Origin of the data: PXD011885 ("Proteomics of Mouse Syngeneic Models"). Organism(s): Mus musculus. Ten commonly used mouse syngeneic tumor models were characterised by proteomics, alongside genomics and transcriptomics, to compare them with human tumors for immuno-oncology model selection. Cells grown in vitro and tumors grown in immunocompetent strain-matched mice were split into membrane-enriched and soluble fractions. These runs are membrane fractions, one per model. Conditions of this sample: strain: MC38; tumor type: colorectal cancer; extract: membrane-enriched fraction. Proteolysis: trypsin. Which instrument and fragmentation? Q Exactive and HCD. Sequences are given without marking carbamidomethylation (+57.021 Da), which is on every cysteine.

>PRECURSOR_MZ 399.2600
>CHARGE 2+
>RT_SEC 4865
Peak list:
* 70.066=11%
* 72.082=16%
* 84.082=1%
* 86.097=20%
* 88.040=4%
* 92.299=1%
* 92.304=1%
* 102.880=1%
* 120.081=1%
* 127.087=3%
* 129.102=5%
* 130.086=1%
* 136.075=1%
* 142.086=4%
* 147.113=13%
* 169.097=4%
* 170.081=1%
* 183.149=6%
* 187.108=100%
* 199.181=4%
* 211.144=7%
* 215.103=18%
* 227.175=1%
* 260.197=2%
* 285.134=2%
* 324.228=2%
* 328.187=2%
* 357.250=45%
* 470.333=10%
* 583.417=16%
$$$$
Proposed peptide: DVLLPLK (99%)
Mods: none
Precursor error: -0.5 ppm
Explained intensity: 94%
Observed mass: 796.505 Da
Stretches of unproven order: D1-V2
Labelled peaks:
mz,ion
70.066,immonium P
72.082,immonium V
84.082,immonium K-NH3
86.097,immonium L/I
88.040,a1
129.102,y1-H2O
130.086,y1-NH3
147.113,y1
183.149,internal LP-CO
187.108,a2
199.181,internal LL-CO
211.144,internal LP
215.103,b2
227.175,internal LL
260.197,y2
324.228,internal LLP
328.187,b3
357.250,y3
470.333,y4
583.417,y5